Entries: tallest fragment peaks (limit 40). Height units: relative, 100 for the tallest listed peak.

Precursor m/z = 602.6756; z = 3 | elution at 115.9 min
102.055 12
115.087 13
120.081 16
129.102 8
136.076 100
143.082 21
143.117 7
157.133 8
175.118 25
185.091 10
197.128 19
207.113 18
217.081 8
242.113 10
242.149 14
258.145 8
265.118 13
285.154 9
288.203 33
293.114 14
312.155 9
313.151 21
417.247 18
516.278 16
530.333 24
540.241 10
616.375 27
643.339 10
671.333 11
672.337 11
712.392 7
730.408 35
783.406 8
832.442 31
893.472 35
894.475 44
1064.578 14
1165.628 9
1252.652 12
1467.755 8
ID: TEGLK[Carbamidomethyl]GIYTGLSAGLLR [0.20]; alternatively [Carbamidomethyl]-TEGLKGIYTGLSAGLLR [0.15]; alternatively TE[Carbamidomethyl]GLKGIYTGLSAGLLR [0.05]
Localization is not certain.
Peak assignments (best match): {"136.076": "imm Y", "288.203": "y2", "616.375": "y6", "175.118": "y1", "242.149": "int. AGL", "102.055": "imm E", "643.339": "b6", "285.154": "b5-NH3++", "258.145": "int. GLS"}

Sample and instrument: Source species: Mus musculus. Experimental condition: genotype: wild type; material: skeletal muscle; extract: integral membrane fraction (carbonate-extracted); time: adult. Digestion of the proteins employed trypsin.